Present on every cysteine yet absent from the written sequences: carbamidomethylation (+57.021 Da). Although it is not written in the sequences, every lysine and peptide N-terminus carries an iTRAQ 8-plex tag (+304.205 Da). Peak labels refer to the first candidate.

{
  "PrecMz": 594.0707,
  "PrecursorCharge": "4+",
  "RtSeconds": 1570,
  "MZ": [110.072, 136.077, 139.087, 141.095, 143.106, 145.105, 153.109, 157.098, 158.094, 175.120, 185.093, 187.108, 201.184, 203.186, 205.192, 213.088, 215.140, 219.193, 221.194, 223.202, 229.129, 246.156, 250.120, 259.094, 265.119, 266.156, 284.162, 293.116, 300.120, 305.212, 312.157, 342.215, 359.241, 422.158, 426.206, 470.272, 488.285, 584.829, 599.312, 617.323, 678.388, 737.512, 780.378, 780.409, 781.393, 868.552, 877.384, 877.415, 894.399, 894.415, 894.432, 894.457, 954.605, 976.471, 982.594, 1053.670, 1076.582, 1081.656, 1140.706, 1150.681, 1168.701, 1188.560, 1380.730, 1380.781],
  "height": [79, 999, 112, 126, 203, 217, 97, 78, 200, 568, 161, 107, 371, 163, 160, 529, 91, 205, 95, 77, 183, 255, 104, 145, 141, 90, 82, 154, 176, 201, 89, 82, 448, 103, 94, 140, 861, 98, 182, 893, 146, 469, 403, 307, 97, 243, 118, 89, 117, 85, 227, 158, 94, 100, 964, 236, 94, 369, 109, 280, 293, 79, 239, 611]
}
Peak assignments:
175.120  y1 +R
246.156  y2 +A
359.241  y3 +L
488.285  y4 +E
617.323  y5 +E
780.378  y6 +Y
894.432  y7 +N
737.512  b1 +K
868.552  b2 +M
982.594  b3 +N
1081.656  b4 +V
1168.701  b5 +S
1380.781  b7 +PD
158.094  y1-NH3
229.129  y2-NH3
342.215  y3-NH3
470.272  y4-H2O
599.312  y5-H2O
877.415  y7-NH3
976.471  y8-NH3
1188.560  y10-NH3
1150.681  b5-H2O
954.605  a3
1053.670  a4
1140.706  a5
157.098  int. SP-CO
185.093  int. SP
187.108  int. VS
213.088  int. PD
259.094  int. EE
284.162  int. VSP
300.120  int. SPD
312.157  int. PDV
422.158  int. YEE
136.077  imm Y
305.212  tag ion
Potential peptides:
1) KMNVSPDVNYEELAR | 99%
Modified residues: only the fixed ones; Calculated mass: 2372.2620 Da; Error: -3.5 ppm; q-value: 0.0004; Precursor neutral mass: 2372.254 Da; Residues whose order the peaks leave open: P6-D7

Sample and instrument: The sample was prepared from Felis catus. Sample details: time: 7 days post-infection. The enzyme used for digestion was trypsin. The instrument was TripleTOF 5600.